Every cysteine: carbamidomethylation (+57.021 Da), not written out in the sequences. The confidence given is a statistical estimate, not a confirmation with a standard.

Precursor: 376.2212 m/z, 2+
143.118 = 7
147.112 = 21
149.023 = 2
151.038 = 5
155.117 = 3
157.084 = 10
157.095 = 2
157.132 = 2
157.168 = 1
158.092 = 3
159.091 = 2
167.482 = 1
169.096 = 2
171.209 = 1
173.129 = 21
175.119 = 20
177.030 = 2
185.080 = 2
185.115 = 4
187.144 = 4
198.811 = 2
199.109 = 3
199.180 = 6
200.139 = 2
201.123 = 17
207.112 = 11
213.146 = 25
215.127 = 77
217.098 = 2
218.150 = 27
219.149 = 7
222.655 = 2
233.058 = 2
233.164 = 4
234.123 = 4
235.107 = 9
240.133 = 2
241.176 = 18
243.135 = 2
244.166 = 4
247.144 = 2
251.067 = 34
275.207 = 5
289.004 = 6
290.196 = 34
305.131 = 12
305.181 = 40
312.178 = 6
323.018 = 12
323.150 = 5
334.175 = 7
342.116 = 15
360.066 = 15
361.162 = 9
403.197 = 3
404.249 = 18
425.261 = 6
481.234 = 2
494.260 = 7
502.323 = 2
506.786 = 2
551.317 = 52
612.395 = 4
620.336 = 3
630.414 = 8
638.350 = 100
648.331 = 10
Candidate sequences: {"LSFVSAK": "99%"}
PTMs: none | Elemental formula: C35H58N8O10 | Error: +0.3 ppm | Bonds covered: 6 of 6 | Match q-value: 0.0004 | Source protein: Nectin-2 (NECTIN2, Q92692) | Species: Homo sapiens | Precursor neutral mass: 750.428 Da | Residues whose order the peaks leave open: none
Fragment ions: {"638.350": "y6", "551.317": "y5", "305.181": "y3", "218.150": "y2", "173.129": "a2", "147.112": "y1", "404.249": "y4", "201.123": "b2", "334.175": "int. SFV", "620.336": "y6-H2O", "200.139": "y2-H2O"}

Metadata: Species of origin: Homo sapiens. Recorded for this sample: material: kidney glomeruli (laser-microdissected, FFPE biopsy); clinical group: membranous nephropathy. Peptides were generated by digestion with trypsin. Tandem mass spectra were obtained on Q Exactive.